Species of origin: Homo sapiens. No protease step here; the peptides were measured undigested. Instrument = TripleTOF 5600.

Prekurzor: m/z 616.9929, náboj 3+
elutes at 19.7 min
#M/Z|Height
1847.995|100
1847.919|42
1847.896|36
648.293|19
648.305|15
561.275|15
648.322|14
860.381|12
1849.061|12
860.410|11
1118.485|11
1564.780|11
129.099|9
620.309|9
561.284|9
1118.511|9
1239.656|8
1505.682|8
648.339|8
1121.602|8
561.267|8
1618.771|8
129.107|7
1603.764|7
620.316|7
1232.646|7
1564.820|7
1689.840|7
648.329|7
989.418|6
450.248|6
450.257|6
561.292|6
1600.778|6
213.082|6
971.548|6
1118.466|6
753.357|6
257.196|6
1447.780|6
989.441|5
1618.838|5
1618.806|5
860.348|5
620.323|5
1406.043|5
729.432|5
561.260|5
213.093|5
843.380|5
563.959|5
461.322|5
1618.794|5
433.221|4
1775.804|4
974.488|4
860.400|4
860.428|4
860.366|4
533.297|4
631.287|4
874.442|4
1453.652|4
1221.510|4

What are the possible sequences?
{"REFQSPDEEMKKIVL": "near certain, 99%"}

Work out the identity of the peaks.
433.221 b3, 561.275 b4, 620.309 a5, 631.287 b5-NH3, 648.305 b5, 753.357 b12++, 843.380 b7-NH3, 860.381 b7, 971.548 y8-H2O, 989.441 b8, 1118.466 b9, 1505.682 b12, 1600.778 b13-H2O, 1618.794 b13